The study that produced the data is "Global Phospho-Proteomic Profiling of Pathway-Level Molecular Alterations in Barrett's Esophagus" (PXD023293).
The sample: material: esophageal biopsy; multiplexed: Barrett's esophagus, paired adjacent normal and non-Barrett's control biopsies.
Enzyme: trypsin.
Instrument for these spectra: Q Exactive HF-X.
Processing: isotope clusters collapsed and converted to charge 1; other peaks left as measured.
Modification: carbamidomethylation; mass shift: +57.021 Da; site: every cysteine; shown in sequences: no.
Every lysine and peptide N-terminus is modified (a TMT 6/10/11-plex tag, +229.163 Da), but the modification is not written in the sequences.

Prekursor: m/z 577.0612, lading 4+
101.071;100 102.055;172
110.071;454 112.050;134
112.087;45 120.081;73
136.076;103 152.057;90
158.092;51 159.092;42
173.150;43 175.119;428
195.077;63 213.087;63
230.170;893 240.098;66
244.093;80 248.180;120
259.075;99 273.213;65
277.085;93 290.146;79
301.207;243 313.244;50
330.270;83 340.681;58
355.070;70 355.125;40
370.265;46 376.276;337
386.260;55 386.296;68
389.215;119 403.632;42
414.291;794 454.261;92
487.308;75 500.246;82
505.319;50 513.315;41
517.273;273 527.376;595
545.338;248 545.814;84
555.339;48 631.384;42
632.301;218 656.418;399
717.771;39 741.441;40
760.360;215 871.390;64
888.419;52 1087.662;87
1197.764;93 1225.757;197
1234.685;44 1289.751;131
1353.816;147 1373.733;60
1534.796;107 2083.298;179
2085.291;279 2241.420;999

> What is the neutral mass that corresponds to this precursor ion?
The value is 2304.216 Da, the product of (m/z − 1.00728) and 4.

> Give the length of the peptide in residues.
15 residues in total.

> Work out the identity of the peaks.
101.071 = Imm-Q | 102.055 = Imm-E | 112.087 = Imm-R-NH3 | 158.092 = y1-NH3 | 175.119 = y1 | 230.170 = intact tag | 273.213 = a1 | 290.146 = y2 | 301.207 = b1 | 386.296 = a2 | 389.215 = y3 | 414.291 = b2 | 500.246 = y4-NH3 | 517.273 = y4 | 527.376 = b3 | 632.301 = y5 | 656.418 = b4 | 760.360 = y6 | 871.390 = y7-NH3 | 888.419 = y7 | 1225.757 = b7-CH4SO | 1289.751 = b7 | 1353.816 = b8-CH4SO | 1373.733 = y9

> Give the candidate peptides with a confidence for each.
1. ALIEM(+15.99)EKQQQDQVDR: 99%

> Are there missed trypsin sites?
After K7; 1 in total.

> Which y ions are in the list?
y1, y2, y3, y4, y5, y6, y7 and y9.

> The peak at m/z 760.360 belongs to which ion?
The ion at m/z 760.360 is y6, corresponding to the last 6 residues (QDQVDR), charge 1+.

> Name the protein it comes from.
Non-POU domain-containing octamer-binding protein (NONO, Q15233), residues 273 to 287.